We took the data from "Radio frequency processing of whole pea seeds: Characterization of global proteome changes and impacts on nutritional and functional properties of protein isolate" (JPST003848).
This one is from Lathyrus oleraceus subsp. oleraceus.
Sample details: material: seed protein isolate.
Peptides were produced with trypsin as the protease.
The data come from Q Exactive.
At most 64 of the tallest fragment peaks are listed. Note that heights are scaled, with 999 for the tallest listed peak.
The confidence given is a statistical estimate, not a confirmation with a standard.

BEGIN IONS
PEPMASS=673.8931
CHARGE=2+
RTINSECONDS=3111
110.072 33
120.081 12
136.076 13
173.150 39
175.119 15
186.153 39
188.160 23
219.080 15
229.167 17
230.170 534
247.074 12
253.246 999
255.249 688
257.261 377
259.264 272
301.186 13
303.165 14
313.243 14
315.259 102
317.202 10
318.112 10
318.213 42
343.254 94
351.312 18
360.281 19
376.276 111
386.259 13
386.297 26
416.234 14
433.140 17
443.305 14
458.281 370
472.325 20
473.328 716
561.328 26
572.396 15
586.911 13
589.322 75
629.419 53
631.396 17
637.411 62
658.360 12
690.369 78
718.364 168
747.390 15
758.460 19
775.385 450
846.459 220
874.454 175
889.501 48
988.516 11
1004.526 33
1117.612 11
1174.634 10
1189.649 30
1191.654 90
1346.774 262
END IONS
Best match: (+229.16)-LDMEGVPK(+229.16)
Conf.: 0.99
Mods: a TMT 6/10/11-plex tag on the N-terminus and a TMT 6/10/11-plex tag on K8; Elemental formula: C54[13C]8H105N11[15N]2O17S; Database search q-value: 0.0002; Protein match: Aldose 1-epimerase (KIW84_010805, A0A9D4YN18); Taxon: Pisum sativum; Order taken from the database: none
Annotation: 473.328 -> y2, 230.170 -> cleaved tag, 775.385 -> b5, 458.281 -> b2, 1346.774 -> prec, 846.459 -> a6, 874.454 -> b6, 718.364 -> b4, 376.276 -> y1, 315.259 -> a1, 343.254 -> b1, 690.369 -> a4, 589.322 -> b3, 629.419 -> y4, 889.501 -> y6, 1004.526 -> y7, 561.328 -> a3, 758.460 -> y5, 433.140 -> int(DMEG), 572.396 -> y3, 747.390 -> a5, 318.112 -> int(MEG)